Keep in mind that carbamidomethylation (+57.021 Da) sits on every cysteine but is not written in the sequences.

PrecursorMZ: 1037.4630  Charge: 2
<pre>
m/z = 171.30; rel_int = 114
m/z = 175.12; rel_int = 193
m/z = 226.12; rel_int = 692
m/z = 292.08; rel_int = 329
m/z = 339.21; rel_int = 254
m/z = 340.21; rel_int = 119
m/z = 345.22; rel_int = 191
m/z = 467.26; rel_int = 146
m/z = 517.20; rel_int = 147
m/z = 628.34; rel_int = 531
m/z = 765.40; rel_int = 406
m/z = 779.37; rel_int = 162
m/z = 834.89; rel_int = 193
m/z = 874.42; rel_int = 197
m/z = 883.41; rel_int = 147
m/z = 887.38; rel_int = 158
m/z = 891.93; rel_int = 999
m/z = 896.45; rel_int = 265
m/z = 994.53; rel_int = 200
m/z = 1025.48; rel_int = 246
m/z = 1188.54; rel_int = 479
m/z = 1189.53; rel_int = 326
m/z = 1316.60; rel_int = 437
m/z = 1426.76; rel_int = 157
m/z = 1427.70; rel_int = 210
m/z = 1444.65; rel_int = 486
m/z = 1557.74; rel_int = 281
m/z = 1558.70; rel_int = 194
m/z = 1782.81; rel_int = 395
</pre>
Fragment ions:
175.12: y1 +R
345.22: y3 +GL
628.34: y6 +GPE
765.40: y7 +H
896.45: y8 +M
1025.48: y9 +E
1188.54: y10 +Y
1316.60: y11 +Q
1444.65: y12 +Q
1557.74: y13 +L
779.37: y13^2+
891.93: y15^2+ +PQ
292.08: b2 +MC
517.20: b4 +PQ
834.89: y14-NH3^2+
883.41: y15-NH3^2+
226.12: int(PQ)
Assignment: MCPQLQQYEMHGPEGLR
P(correct): 0.99
Also possible: none in contention
Calculated monoisotopic mass: 2072.9230 Da | Precursor error: -5.6 ppm | Intensity explained: 71% | Bonds covered: 11 of 16 | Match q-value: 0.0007 | Taxon: Homo sapiens | Precursor neutral mass: 2072.911 Da | Order not fixed by the main ion series: M1-C2, P3-Q4, G12-E14, G15-L16

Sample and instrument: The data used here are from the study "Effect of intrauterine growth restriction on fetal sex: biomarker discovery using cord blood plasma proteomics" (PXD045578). The sample was prepared from Homo sapiens. Proteins were cut into peptides with trypsin. Fragmentation was carried out by HCD, with Orbitrap Fusion Lumos as the instrument.